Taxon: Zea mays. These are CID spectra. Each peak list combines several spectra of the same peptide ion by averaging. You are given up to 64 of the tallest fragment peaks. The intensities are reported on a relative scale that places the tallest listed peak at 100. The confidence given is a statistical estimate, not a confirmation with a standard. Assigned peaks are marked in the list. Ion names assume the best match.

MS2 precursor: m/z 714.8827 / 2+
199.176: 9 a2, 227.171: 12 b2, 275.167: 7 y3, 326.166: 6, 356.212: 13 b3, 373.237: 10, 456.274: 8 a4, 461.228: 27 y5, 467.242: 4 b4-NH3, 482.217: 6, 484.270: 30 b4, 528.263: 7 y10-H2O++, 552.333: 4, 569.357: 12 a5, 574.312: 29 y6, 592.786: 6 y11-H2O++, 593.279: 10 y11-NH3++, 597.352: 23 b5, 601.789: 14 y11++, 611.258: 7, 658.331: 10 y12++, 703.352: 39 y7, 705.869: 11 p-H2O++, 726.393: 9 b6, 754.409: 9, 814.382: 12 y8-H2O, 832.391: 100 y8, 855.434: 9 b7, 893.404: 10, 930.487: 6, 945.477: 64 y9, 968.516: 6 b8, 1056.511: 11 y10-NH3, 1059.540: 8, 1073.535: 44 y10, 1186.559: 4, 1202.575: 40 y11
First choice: LLEQIEELGEAGK
Conf.: 99%
Calculated monoisotopic mass: 1427.7508 Da | Backbone bonds with an ion: 9 of 12 | Stretches of unproven order: G9-E10, A11-K13